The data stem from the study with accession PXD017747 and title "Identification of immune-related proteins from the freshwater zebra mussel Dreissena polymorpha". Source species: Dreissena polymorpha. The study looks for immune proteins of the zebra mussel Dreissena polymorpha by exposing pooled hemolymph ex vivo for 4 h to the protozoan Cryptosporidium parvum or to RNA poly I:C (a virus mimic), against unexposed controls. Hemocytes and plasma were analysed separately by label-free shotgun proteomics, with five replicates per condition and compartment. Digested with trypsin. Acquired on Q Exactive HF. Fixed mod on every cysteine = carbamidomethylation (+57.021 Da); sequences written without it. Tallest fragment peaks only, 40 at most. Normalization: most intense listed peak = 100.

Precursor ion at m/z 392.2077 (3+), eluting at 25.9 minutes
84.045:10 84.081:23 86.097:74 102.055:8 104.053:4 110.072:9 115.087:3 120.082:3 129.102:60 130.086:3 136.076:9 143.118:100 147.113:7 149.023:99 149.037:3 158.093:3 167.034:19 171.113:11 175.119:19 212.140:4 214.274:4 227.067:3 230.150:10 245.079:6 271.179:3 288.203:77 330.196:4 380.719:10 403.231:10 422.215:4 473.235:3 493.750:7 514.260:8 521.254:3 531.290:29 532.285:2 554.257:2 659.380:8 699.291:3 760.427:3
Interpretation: GLEDTKQDLR [0.99]
Calculated mass: 1173.5990 Da; Cleavages seen: 7 of 9; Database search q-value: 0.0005; Source protein: Uncharacterized protein (DPMN_133599, A0A9D4FY73); Taxon: Dreissena polymorpha; Observed mass: 1173.601 Da
Fragment assignments: 143.12 [a2]; 288.20 [y2]; 86.10 [immonium L/I]; 531.29 [y4]; 84.08 [immonium K-NH3]; 175.12 [y1]; 171.11 [b2]; 403.23 [y3]; 380.72 [y6++]; 230.15 [int. TK]; 84.05 [immonium E-H2O]; 514.26 [y4-NH3]; 659.38 [y5]; 102.06 [immonium E]; 493.75 [y8-H2O++]; 245.08 [int. ED]; 212.14 [int. TK-H2O]; 330.20 [y5++]; 227.07 [int. ED-H2O]; 271.18 [y2-NH3]; 760.43 [y6]; 158.09 [y1-NH3]; 473.24 [int. DTKQ]